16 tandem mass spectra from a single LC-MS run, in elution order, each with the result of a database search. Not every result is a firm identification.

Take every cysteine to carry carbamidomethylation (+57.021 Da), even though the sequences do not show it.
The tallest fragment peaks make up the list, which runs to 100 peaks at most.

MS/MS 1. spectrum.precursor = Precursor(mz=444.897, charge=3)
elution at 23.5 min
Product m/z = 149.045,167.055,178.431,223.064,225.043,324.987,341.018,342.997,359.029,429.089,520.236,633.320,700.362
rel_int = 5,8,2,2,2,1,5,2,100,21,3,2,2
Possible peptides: {"KGNVATEIS(fo)TER": "25%", "KGNVATEIST(fo)ER": "15%"}
Localization is not certain.
Identified fragments (best match): y4 (520.236), b7 (700.362), y5 (633.320)

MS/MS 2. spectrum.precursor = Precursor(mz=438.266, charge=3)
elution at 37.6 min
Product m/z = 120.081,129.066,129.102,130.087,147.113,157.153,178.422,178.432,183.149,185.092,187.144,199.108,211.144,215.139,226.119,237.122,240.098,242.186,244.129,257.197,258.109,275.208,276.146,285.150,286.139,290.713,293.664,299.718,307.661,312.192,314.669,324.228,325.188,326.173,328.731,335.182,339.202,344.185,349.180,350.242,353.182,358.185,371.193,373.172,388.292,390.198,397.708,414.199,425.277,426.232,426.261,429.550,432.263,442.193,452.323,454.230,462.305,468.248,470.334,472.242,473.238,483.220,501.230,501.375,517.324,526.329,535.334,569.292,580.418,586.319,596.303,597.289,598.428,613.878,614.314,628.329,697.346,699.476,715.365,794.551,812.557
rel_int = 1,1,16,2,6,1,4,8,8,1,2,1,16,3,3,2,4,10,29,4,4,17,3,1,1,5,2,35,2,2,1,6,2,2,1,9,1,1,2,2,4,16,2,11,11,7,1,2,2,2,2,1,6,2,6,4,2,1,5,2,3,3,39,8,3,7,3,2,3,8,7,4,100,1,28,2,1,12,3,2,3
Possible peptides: {"(fo)-SKEQLTPLIKK": "45%", "S(fo)KEQLTPLIKK": "40%"}
Localization is not certain.
Identified fragments (best match): y5 (598.428), b4 (501.230), y5++ (299.718), b2 (244.129), b5 (614.314), y2 (275.208), b6++ (358.185), y1-H2O (129.102), internal PL (211.144), y6 (699.476), y3 (388.292), b3 (373.172), internal IK (242.186), y4 (501.375), a5 (586.319), internal PL-CO (183.149), y9-H2O++ (526.329), b5-H2O (596.303), internal PLI (324.228), internal PLIK (452.323), y1 (147.113), prec-H2O+++ (432.263), internal EQ-H2O (240.098), b5-NH3 (597.289), internal EQL-H2O (353.182), internal EQ (258.109), y2-H2O (257.197), b6 (715.365), b4-H2O (483.220), y9++ (535.334), a4 (473.238), y7 (812.557), b2-H2O (226.119), internal LT (215.139), internal EQLT (472.242), b5++ (307.661), internal EQL (371.193), y1-NH3 (130.087), internal LT-CO (187.144), b6-H2O++ (349.180), internal LTP (312.192), internal LTPL (425.277), y7-H2O (794.551), y6++ (350.242), b6-H2O (697.346), internal TP (199.108), b7-H2O++ (397.708)

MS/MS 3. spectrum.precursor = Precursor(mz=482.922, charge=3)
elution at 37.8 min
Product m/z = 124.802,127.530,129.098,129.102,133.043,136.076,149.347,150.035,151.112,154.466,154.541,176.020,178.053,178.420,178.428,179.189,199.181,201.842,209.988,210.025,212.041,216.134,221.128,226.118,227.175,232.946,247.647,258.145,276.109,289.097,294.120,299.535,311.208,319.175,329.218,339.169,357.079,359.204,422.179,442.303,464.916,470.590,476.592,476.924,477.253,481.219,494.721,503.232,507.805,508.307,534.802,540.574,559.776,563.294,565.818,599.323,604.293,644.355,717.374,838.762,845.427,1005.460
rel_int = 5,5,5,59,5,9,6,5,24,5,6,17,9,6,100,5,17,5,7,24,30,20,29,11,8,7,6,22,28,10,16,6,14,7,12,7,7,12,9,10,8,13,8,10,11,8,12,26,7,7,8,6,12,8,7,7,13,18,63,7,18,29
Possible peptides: {"SKLICQAT(-h2o)GFSPR": "85%"}
PTMs: dehydration on T8
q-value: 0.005
Identified fragments: y7 (717.374), y9 (1005.460), y9++ (503.232), b2 (216.134), y8 (845.427), b3-H2O (311.208), y9-NH3++ (494.721), y3 (359.204), b3 (329.218), y10++ (559.776), prec-NH3+++ (477.253), b4 (442.303), prec-H2O+++ (476.924), y5 (563.294), imm C(cam) (133.043)

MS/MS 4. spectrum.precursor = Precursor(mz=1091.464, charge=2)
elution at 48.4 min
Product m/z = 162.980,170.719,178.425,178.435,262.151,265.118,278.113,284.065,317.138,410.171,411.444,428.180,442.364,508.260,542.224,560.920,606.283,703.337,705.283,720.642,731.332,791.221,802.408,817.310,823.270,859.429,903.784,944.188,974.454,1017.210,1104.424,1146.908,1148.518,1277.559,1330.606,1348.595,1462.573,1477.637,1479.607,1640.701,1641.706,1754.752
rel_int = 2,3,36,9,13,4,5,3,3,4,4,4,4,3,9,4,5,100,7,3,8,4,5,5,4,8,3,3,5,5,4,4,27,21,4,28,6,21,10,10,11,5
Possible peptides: {"YTYNYEAESSS(fo)GVPGTADSR": "85%"}
PTMs: formylation on S11
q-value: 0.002
Identified fragments: y7 (703.337), y14 (1348.595), y12 (1148.518), y15 (1477.637), y13 (1277.559), y2 (262.151), y16 isotope (1641.706), y16 (1640.701), b4 (542.224), y9 (859.429), b5 (705.283), b13-NH3 (1462.573), y10 (974.454), y6 (606.283), y17 (1754.752), internal YN (278.113), b6-NH3 (817.310), y8 (802.408), b3-H2O (410.171), b3 (428.180), b2 (265.118), b9-NH3 (1104.424)

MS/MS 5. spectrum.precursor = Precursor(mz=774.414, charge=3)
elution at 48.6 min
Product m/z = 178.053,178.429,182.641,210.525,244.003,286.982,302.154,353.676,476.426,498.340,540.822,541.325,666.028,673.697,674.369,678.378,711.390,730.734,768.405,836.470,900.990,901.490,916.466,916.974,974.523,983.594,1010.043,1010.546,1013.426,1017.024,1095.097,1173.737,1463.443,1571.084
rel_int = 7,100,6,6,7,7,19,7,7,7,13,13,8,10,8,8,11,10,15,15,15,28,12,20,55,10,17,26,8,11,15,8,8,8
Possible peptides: {"MGLAFESTKSTSPPKQAEAVLK as its M+1 isotope": "90%"}
PTMs: none
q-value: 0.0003
Identified fragments: y18++ (974.523), y17++ isotope (901.490), y19++ isotope (1010.546), b3 (302.154), y19++ (1010.043), prec-NH3+++ (768.405), y17++ (900.990), y21++ (1095.097), y16++ (836.470), y10++ isotope (541.325), y10++ (540.822), y20+++ (711.390), y9 (983.594), y19+++ (673.697), y13++ (678.378)

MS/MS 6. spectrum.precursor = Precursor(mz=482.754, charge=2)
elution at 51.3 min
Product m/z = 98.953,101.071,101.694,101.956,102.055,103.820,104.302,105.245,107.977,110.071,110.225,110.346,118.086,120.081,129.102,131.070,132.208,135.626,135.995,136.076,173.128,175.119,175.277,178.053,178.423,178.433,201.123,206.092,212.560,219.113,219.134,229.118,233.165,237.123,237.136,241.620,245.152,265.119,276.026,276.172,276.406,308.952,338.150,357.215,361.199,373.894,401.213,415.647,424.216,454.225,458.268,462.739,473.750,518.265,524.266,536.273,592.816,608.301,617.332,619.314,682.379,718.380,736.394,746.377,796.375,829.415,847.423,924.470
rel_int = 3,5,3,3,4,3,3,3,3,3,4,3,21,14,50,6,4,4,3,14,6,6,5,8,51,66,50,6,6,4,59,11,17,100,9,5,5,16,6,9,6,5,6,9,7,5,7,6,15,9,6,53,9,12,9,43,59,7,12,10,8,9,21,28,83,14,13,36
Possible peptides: {"DLKM(ox)LETV": "98%"}
PTMs: oxidation on M4
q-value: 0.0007
Identified fragments: y2 (219.134), a2 (201.123), b6 (746.377), y1 (118.086), y6 (736.394), b7++ (424.216), b7-H2O (829.415), b7 (847.423), b5 (617.332), internal KM(ox)LE (518.265), b2 (229.118), y6-H2O (718.380), prec-H2O++ (473.750), b3 (357.215), b6-CH4SO (682.379), y5 (608.301), imm E (102.055)

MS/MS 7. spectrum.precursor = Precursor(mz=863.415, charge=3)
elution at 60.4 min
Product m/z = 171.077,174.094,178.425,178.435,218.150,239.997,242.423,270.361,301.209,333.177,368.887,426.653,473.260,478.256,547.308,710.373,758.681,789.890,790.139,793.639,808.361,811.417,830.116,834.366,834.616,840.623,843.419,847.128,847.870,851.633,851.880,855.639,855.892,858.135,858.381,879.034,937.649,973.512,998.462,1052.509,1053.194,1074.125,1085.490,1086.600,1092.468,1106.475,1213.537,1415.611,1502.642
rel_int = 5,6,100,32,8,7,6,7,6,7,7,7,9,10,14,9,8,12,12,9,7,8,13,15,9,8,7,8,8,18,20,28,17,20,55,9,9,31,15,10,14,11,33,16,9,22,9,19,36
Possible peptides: {"GM(ox)TRPLSTLISS(fo)SQSCQYTLDAK": "15%", "GM(ox)TRPLSTLISSS(fo)QSCQYTLDAK": "15%"}
Localization is not certain.
Identified fragments (best match): y13 (1502.642), y9 (1085.490), b9 (973.512), y12 (1415.611), b10 (1086.600), y8 (998.462), y5 (547.308), b9-H2O++ (478.256), y6 (710.373), y2 (218.150), y3 (333.177), y14++ (808.361)

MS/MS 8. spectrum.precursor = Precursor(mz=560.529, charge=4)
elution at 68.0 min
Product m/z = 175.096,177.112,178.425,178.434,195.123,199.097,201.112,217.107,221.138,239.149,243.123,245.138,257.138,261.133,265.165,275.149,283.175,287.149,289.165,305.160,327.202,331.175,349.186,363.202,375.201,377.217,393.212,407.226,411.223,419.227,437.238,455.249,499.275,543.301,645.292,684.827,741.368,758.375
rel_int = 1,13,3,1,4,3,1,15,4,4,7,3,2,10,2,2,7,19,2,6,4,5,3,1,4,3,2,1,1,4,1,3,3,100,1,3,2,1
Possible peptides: {"M(ox)GPTELLIEMEDW(kyn)KGDKVK": "30%"}
Identified fragments: y11++ (684.827), y12++ (741.368), b6 (645.292), b7 (758.375)

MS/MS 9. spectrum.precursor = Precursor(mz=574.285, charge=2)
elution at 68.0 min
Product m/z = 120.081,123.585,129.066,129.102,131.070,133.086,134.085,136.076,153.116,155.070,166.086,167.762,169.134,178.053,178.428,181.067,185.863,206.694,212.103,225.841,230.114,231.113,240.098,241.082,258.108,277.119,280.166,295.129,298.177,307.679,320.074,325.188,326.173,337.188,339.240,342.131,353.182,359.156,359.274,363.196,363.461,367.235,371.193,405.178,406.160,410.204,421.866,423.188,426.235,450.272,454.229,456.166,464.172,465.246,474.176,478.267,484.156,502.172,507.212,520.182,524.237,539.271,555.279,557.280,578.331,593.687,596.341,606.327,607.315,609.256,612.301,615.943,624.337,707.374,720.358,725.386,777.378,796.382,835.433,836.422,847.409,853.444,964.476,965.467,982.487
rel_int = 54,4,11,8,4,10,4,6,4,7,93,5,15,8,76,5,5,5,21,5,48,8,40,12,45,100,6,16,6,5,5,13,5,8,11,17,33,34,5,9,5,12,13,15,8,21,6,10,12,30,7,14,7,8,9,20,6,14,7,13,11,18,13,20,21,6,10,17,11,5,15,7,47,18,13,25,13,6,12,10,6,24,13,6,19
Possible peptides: {"EQLGPVTQEF": "99%"}
PTMs: none
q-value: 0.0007
Identified fragments: y2-H2O (277.119), y1 (166.086), imm F (120.081), a2 (230.114), b6 (624.337), b2 (258.108), b2-H2O (240.098), internal TQE (359.156), b3-H2O (353.182), b7 (725.386), b8 (853.444), b4-H2O (410.204), b9 (982.487), b7-H2O (707.374), b6-H2O (606.327), y2 (295.129), y3-H2O (405.178), y7 (777.378), b9-H2O (964.476), internal PVTQE (555.279), y6 (720.358), b3 (371.193), internal PVTQ (426.235), b2-NH3 (241.082), b8-H2O (835.433), internal LGPV (367.235), b6-NH3 (607.315), y4 (524.237), a6 (596.341), b8-NH3 (836.422), y3 (423.188), y3-NH3 (406.160), y4-NH3 (507.212), internal PVT (298.177), internal PVT-H2O (280.166), b9-NH3 (965.467)

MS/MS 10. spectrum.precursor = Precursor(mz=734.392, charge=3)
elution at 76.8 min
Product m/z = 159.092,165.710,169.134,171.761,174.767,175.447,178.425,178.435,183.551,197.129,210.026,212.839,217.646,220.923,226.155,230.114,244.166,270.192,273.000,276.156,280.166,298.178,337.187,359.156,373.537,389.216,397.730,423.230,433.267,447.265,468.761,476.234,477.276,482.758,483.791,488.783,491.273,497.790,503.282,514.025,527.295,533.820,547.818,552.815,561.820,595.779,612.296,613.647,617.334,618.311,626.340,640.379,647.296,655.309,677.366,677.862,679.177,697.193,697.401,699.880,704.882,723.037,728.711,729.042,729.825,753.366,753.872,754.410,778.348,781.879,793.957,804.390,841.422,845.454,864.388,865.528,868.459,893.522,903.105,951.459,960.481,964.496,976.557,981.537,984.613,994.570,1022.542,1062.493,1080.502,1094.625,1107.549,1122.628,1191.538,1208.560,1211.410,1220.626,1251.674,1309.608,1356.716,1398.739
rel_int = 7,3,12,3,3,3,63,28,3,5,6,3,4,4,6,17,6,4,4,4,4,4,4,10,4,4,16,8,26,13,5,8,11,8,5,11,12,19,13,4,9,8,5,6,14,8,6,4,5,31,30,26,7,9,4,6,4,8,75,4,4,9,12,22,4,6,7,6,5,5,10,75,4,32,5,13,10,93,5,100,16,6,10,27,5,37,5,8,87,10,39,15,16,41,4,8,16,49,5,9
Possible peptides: {"PASAKIEGNLIFDPNNYLPK": "90%"}
PTMs: none
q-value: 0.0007
Identified fragments: y9 (1107.549), y7 (845.454), b10 (981.537), prec-NH3+++ isotope (729.042), internal ASA (230.114), y8 (960.481), b10++ (491.273), prec-NH3+++ (728.711), b9 (868.459), b11 (1094.625), y7++ (423.230), b10-NH3++ (482.758), y10 (1220.626), b8 (754.410), y2 (244.166), y2-H2O (226.155), b13 (1356.716), y5-NH3 (617.334), b11++ (547.818)

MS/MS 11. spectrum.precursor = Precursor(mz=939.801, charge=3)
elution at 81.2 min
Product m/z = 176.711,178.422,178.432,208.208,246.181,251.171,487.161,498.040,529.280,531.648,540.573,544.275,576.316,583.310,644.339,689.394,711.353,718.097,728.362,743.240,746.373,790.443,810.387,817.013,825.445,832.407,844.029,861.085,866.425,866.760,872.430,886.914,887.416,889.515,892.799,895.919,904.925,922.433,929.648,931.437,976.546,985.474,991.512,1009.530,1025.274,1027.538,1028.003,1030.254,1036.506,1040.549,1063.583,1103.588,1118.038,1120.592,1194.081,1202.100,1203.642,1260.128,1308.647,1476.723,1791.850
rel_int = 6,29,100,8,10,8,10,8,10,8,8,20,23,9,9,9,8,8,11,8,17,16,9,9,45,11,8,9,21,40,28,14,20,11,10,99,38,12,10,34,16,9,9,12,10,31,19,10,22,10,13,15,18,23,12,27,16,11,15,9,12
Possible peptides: {"TTPPSVYPLAPGCGDTT(-h2o)GSSVTLGCLVK": "75%", "TTPPSVYPLAPGCGDT(-h2o)TGSSVTLGCLVK": "5%", "TTPPSVYPLAPGCGD(-h2o)TTGSSVTLGCLVK": "5%"}
Localization is not certain.
Identified fragments (best match): y18++ (895.919), y19++ (931.437), b10 (1027.538), y26+++ (872.430), y24-H2O++ (1202.100), y11 (1120.592), y5 (576.316), y21++ (1036.506), y18-NH3++ (887.416), internal PPSVY (544.275), y21-NH3++ (1028.003), y22++ (1118.038), b7 (746.373), y7 (790.443), y12 (1203.642), y9 (976.546), y11-NH3 (1103.588), y18-H2O++ (886.914), y10 (1063.583), b10-H2O (1009.530), y19-H2O++ (922.433), y8 (889.515), b7-H2O (728.362), y2 (246.181), internal PGCGD (487.161), y15 (1476.723), y13-NH3++ (644.339), b6 (583.310), y6 (689.394)

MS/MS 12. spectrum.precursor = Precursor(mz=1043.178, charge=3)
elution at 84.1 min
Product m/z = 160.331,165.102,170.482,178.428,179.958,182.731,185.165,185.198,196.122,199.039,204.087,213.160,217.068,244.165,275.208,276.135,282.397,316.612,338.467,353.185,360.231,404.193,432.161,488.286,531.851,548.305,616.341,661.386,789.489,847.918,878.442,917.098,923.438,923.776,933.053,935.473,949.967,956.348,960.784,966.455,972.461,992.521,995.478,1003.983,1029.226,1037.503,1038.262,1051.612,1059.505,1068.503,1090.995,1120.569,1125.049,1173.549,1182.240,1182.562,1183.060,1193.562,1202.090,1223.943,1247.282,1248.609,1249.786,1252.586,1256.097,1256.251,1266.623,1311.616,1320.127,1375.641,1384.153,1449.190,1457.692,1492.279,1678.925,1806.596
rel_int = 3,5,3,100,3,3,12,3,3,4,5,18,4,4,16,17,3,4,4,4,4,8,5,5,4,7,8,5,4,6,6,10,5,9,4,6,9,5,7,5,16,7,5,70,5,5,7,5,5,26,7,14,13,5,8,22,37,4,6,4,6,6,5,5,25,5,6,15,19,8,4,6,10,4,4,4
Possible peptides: {"LVFQQFDLEPSEGCFYDYVKISADKK as its M+1 isotope": "99%"}
PTMs: only the fixed ones
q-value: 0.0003
Identified fragments: y17++ (1003.983), y20++ isotope (1183.060), y18++ (1068.503), y21++ (1256.097), y20++ (1182.562), y22++ (1320.127), b2 (213.160), internal FQ (276.135), y2 (275.208), y22-NH3++ (1311.616), b9 (1120.569), y19++ (1125.049), a2 (185.165), y24++ (1457.692), y23-NH3++ (1375.641), internal FQQ (404.193), b5 (616.341), y5 (548.305), b7 (878.442), y24-NH3++ (1449.190), y20-H2O++ (1173.549), b4 (488.286), y18-H2O++ (1059.505), y9 (1051.612), y6 (661.386), y17-NH3++ (995.478), y23++ (1384.153), y7 (789.489), b3 (360.231)

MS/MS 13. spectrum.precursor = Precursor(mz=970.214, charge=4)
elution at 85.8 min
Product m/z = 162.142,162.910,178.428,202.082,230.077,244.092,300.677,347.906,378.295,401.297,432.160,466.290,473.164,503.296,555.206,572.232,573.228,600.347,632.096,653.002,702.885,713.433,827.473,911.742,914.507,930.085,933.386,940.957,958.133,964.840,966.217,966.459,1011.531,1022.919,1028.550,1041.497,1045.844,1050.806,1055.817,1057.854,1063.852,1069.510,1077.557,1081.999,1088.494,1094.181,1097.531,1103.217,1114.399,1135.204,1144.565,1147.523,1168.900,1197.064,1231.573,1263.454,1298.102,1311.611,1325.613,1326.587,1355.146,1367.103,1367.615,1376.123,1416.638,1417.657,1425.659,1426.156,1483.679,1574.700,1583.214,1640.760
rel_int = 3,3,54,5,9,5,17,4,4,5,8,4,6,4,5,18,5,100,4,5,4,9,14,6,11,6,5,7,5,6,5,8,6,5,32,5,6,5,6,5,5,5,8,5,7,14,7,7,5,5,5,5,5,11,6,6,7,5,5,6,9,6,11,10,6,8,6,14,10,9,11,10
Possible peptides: {"DNENVVN(deam)EYSSELEKHQLYIDETVNSNIPTNLR": "55%", "DNENVVNEYSSELEKHQ(deam)LYIDETVNSNIPTNLR": "15%"}
Localization is not certain.
Identified fragments (best match): y5 (600.347), y9 (1028.550), b5 (572.232), y5++ (300.677), y7 (827.473), b24++ isotope (1426.156), y8 (914.507), b23-NH3++ (1367.615), b27++ (1583.214), b23++ (1376.123), b2 (230.077), y6 (713.433), b27-NH3++ (1574.700), y9-NH3 (1011.531), b24++ (1425.659), b4 (473.164), b23-H2O++ (1367.103), b27+++ (1055.817), b24-H2O++ (1416.638), b5-NH3 (555.206), a2 (202.082), b22++ (1325.613), internal NE (244.092), y4 (503.296)

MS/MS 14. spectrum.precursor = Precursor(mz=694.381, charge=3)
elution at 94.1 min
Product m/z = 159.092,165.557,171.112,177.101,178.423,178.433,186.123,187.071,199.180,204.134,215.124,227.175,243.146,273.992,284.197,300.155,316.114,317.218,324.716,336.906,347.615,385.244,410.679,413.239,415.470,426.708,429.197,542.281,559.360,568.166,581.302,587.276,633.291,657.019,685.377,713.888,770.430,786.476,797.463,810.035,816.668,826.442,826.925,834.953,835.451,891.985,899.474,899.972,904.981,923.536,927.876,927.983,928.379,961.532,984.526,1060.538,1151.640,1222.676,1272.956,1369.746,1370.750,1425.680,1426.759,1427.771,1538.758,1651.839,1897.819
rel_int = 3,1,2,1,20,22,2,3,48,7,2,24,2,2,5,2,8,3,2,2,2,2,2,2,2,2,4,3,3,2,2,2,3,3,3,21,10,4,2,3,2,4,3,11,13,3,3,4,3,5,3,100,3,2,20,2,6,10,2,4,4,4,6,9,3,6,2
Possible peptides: {"ILGEELGFAS(fo)LHDLQLLGK": "90%"}
PTMs: formylation on S10
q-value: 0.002
Identified fragments: y17++ (927.983), a2 (199.180), b2 (227.175), y13++ (713.888), y18++ (984.526), y15++ isotope (835.451), y15++ (834.953), y11 (1222.676), y14++ (770.430), y13 isotope (1427.771), internal GEE (316.114), y2 (204.134), y10 (1151.640), b15 (1651.839), y13 (1426.759), y8 (923.536), b3 (284.197), y12 isotope (1370.750), y16++ isotope (899.972), internal LGEE (429.197), y7 (786.476), y12 (1369.746), y15-NH3++ (826.442), y3 (317.218), y16++ (899.474), y12++ (685.377), internal GE (187.071), b5 (542.281), y2-H2O (186.123), a4 (385.244), internal LGE (300.155), b4 (413.239), internal LG (171.112)

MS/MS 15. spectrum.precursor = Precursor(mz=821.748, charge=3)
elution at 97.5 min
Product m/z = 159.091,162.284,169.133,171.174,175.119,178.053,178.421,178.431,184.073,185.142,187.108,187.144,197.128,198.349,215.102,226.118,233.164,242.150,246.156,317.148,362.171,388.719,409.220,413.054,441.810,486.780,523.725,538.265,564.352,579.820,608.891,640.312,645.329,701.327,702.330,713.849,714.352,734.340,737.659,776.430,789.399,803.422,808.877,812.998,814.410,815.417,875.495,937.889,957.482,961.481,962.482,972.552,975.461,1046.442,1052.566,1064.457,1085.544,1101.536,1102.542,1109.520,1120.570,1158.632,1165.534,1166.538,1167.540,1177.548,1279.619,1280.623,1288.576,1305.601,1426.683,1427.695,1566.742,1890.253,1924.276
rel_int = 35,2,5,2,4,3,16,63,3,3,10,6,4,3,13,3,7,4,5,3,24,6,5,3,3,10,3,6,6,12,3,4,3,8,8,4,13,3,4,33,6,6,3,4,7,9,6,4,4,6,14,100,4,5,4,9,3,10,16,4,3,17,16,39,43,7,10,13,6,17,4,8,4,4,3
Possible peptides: {"TIDQM(diox)LNSELQWPVPDIYLR": "40%"}
Identified fragments: y8 (972.552), imm W (159.091), y6 (776.430), y9 (1158.632), b11 (1305.601), y9++ (579.820), y8++ (486.780), b9 (1064.457), b10 (1177.548), b11-NH3 (1288.576), a2 (187.144), y4 (564.352), y7 (875.495), y6++ (388.719), b9-H2O (1046.442), b2-H2O (197.128), y1 (175.119), b6 (734.340)

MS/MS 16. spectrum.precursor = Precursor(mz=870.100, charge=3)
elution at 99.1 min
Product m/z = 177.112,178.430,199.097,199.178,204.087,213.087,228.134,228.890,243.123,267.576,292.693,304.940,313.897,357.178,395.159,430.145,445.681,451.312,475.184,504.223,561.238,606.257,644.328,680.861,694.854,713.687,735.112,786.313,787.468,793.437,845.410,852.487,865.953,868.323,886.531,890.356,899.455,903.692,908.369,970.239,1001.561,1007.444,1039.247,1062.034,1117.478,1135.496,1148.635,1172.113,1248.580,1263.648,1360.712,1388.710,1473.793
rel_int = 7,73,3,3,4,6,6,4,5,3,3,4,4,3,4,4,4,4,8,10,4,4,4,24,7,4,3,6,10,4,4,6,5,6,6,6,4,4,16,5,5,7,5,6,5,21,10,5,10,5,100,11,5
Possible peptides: {"QS(fo)M(ox)TLSSEVQIPDFDVDLGTILR": "10%", "(fo)-QSM(ox)TLSSEVQIPDFDVDLGTILR": "10%", "QSM(ox)TLS(fo)SEVQIPDFDVDLGTILR": "10%", "QSM(ox)TLSS(fo)EVQIPDFDVDLGTILR": "10%"}
Localization is not certain.
Identified fragments (best match): y12 (1360.712), y12++ (680.861), b10 (1135.496), b8 (908.369), y7 (787.468), y10 (1148.635), b11 (1248.580), internal PDFD (475.184), b9 (1007.444), internal VQ (228.134), b8-H2O (890.356), y8 (886.531), internal PD (213.087), y13 (1473.793), y11 (1263.648), y9 (1001.561), b10-H2O (1117.478), internal EVQ (357.178)

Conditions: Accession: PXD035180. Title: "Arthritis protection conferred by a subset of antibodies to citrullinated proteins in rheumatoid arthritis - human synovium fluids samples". Sample from Homo sapiens. Synovial fluid from rheumatoid arthritis patients was subjected to immunoprecipitation with monoclonal anti-citrullinated protein antibodies (E4, L2, and the non-citrulline-binding mutant E4m) to identify captured proteins. Experimental condition: material: synovial fluid, immunoprecipitated; clinical group: rheumatoid arthritis. Proteolysis: trypsin. Instrument used: Orbitrap Fusion Lumos. Fragmentation used: HCD.